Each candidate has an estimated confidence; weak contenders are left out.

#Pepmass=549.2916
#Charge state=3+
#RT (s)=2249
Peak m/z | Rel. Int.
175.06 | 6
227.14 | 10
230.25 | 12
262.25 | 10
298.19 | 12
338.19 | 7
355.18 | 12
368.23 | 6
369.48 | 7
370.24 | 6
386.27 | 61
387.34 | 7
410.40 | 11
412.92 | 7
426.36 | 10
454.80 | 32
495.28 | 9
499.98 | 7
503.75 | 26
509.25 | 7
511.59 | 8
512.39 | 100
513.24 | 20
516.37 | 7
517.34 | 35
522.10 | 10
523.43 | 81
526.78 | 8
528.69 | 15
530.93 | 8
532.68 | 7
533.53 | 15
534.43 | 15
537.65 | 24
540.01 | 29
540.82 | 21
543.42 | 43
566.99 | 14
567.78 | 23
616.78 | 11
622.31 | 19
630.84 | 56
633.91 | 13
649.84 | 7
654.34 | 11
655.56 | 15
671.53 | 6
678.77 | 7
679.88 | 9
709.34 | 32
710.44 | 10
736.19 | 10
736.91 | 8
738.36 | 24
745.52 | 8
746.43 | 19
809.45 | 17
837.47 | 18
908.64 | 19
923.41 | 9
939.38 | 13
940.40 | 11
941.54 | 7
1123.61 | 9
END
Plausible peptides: {"[TMT6plex]-GPQPEAQSVHPNR": "99%"}
PTMs: a TMT 6/10/11-plex tag on the N-terminus
Formula: C67[13C]4H113N22[15N]O22
Calculated monoisotopic mass: 1644.8535 Da
Precursor mass error: -0.3 ppm
Backbone bonds with an ion: 8 of 12
Protein: RNA-binding protein 28 (PAPYR_408, A0ABQ8UX37)
Position in protein: 404-416
Species: Paratrimastix pyriformis
Measured neutral mass: 1644.853 Da
Residues whose order the peaks leave open: G1-Q3, P4-E5, P11-N12
What each peak is:
- 175.06: y1
- 262.25: y4++
- 355.18: y6++
- 368.23: y3-H2O
- 386.27: y3
- 387.34: y3 isotope
- 410.40: y7-H2O++
- 454.80: y8++
- 495.28: b3-NH3
- 503.75: b8-H2O++
- 512.39: b3
- 513.24: b3 isotope
- 523.43: y4
- 543.42: precursor-H2O+++
- 567.78: y10++
- 622.31: y5
- 630.84: b10++
- 709.34: y6
- 710.44: y6 isotope
- 738.36: b5
- 809.45: b6
- 837.47: y7
- 908.64: y8
- 1123.61: b9

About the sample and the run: The sample was obtained from Paratrimastix pyriformis. Sample details: material: cells; tmt channels: differential centrifugation subcellular fractions (LOPIT). Cleaved with trypsin. Data were collected with CID fragmentation on Orbitrap Fusion. Fragment m/z values are accurate only to about 0.5.